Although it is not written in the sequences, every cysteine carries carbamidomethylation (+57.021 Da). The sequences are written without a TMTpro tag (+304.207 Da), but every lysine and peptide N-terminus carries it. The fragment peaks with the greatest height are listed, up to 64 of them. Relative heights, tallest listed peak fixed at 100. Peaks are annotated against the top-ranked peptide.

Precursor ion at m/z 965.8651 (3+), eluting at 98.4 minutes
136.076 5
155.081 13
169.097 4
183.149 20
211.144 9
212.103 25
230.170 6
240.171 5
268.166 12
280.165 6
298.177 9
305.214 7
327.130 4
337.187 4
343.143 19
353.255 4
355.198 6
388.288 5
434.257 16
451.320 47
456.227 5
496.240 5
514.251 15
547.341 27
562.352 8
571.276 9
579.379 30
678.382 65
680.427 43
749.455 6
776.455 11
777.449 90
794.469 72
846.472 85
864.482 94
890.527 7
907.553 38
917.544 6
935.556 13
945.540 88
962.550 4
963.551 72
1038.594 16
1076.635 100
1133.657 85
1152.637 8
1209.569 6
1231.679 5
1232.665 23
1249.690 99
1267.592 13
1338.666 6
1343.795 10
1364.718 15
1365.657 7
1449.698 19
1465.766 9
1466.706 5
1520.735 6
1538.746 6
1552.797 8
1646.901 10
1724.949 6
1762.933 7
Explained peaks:
1076.635	b7
1249.690	y8
864.482	b5
777.449	b4
945.540	b6-H2O
846.472	b5-H2O
1133.657	b8
794.469	y4
963.551	b6
678.382	b3
451.320	y1
680.427	y3
907.553	y5
579.379	y2
547.341	b2
212.103	PN internal
1232.665	y8-NH3
183.149	PL-CO internal
343.143	PNM internal
1038.594	y6
434.257	b1
514.251	PLSTD internal
1364.718	y9
155.081	GP internal
935.556	a6
268.166	LGP internal
776.455	y4-H2O
1646.901	b13
1343.795	b10
1465.766	y10
211.144	PL internal
298.177	PLS internal
1552.797	y11
562.352	y2-NH3
1152.637	y7
890.527	y5-NH3
1762.933	y13
305.214	intact tag
355.198	GPLS internal
280.165	PLS-H2O internal
749.455	a4
1231.679	y20 2+
456.227	PNML internal
327.130	DPN internal
Suggested sequence: ELMVSVLGPLSTDPNMLNTQK
P(correct): 0.99
Intensity explained: 91% | Cleavages seen: 19 of 20 | Residues whose order the peaks leave open: P9-L10

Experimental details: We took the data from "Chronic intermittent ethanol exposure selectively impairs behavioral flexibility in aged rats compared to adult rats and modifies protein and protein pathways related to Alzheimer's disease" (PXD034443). The sample is from Rattus norvegicus. Sample details: material: hippocampus; time: aged (70 weeks old at start); tmt mix: ethanol gavage and water gavage rats; fraction: 15. The peptides come from proteins digested with trypsin. Measured on Q Exactive HF.